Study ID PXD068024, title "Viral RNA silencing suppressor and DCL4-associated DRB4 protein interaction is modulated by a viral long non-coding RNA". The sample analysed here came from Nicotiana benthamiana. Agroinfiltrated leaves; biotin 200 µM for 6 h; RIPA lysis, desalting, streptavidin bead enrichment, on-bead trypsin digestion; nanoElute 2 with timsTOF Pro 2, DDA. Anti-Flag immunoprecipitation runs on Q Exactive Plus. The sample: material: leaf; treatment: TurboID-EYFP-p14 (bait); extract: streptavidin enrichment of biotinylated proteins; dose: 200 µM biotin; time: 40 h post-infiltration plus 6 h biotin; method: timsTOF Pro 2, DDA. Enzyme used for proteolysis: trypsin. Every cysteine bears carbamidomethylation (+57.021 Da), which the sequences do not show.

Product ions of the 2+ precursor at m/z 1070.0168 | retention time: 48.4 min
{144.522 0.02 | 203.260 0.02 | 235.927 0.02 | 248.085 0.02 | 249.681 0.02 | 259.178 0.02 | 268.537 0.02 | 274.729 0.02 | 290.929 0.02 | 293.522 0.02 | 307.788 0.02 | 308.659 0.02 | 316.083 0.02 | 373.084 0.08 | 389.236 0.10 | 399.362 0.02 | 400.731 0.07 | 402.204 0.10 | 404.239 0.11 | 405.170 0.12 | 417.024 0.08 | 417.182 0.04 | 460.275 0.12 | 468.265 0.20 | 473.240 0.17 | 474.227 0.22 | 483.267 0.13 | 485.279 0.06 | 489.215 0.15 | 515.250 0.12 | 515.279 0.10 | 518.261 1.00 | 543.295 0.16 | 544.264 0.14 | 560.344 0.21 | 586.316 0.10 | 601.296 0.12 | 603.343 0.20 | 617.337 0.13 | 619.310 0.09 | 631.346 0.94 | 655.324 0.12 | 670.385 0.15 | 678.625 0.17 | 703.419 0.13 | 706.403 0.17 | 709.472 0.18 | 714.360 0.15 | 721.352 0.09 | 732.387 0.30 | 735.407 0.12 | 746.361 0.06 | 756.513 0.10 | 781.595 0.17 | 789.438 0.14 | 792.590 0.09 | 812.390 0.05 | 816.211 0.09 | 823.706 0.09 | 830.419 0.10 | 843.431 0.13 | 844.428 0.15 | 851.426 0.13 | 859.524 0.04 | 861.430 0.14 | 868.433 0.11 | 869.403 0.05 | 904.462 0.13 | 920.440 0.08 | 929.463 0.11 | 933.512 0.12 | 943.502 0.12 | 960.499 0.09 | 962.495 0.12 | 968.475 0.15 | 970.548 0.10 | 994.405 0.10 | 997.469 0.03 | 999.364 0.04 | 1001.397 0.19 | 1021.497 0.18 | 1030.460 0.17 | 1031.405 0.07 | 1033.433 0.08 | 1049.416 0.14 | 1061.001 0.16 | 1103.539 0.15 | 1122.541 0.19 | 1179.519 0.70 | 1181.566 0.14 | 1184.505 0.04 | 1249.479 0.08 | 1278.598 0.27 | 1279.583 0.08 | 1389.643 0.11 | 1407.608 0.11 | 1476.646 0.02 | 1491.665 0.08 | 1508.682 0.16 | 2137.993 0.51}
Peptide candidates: {"GFEALITEVCDDTEVAELK": "firm"}
PTMs: only the fixed ones
Chemical formula: C92H147N21O35S
Precursor mass error: +4.7 ppm
Explained intensity: 37%
Measured neutral mass: 2138.019 Da
Ions assigned: 389.236 is y3 | 405.170 is b4 | 460.275 is y4 | 518.261 is b5 | 631.346 is b6 | 670.385 is y6-18 | 732.387 is b7 | 789.438 is y7 | 843.431 is b8-18 | 861.430 is b8 | 904.462 is y8 | 960.499 is b9 | 1061.001 is precursor-18(2+) | 1179.519 is y10 | 1278.598 is y11 | 1389.643 is y12-18 | 1407.608 is y12 | 1491.665 is y13-17 | 1508.682 is y13